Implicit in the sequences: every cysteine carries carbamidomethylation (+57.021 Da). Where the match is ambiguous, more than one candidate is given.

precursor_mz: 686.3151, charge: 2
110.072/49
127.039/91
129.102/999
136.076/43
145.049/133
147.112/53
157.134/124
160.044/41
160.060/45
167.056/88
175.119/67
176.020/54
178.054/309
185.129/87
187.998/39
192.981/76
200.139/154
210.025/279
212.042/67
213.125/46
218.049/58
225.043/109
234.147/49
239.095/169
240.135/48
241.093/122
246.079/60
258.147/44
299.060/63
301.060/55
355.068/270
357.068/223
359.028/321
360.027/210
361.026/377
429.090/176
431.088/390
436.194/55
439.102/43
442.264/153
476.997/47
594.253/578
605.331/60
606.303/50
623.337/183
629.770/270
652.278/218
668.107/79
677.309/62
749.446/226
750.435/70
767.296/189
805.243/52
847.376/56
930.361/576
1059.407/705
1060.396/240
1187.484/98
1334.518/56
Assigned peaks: [(175.119, "y1"), (436.194, "y3"), (652.278, "y5"), (767.296, "y6"), (930.361, "y7"), (1059.407, "y8"), (1187.484, "y9"), (594.253, "y9^2"), (629.770, "y10^2"), (185.129, "b2"), (442.264, "b4"), (605.331, "b5"), (157.134, "a2"), (677.309, "precursor-H2O^2"), (136.076, "immonium Y")]
Assignment: IAKEYDSECTR
How sure: 0.99
Mods: only the fixed ones | Chemical formula: C56H90N16O22S | Precursor mass error: +1.5 ppm | Bonds covered: 8 of 10 | Measured neutral mass: 1370.616 Da

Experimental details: Origin (species): Nicotiana benthamiana. Transient expression in N. benthamiana leaves; anti-HA and/or anti-FLAG immunoprecipitation; eluted proteins trypsin digested; nanoLC-ESI-MS/MS on Q Exactive Plus. Recorded for this sample: material: leaves; extract: immunoprecipitation. The sample was digested using trypsin.